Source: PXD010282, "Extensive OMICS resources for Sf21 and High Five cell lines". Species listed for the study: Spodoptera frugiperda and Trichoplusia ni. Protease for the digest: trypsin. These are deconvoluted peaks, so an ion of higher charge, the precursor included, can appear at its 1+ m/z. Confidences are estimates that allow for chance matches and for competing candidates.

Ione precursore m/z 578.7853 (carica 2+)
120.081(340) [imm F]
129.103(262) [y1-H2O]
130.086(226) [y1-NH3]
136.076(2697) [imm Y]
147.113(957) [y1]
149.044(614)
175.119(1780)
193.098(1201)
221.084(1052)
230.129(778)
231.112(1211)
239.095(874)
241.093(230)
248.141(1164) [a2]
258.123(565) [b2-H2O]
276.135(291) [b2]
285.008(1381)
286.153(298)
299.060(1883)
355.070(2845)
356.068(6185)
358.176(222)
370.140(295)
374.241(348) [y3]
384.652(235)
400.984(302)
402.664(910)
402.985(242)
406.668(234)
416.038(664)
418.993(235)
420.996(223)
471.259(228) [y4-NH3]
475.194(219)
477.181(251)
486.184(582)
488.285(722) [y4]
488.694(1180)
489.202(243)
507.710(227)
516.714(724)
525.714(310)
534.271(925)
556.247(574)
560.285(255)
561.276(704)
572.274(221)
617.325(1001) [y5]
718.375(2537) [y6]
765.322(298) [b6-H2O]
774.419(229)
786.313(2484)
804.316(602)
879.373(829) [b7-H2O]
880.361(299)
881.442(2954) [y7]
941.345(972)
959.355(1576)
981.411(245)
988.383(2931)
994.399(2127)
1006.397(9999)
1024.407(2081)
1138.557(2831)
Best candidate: QFYTENNLK, probability 0.99
Modifications: none
Elemental formula: C52H77N13O17
Calculated mass: 1155.5560 Da
Mass error: +0.0 ppm
Explained intensity: 21%
Bonds covered: 6 of 8
Protein: Zinc finger protein 268-like isoform X2 (LOC113505527, A0A7E5WV93)
Protein positions: 698-706
Taxon: Trichoplusia ni
Neutral mass: 1155.556 Da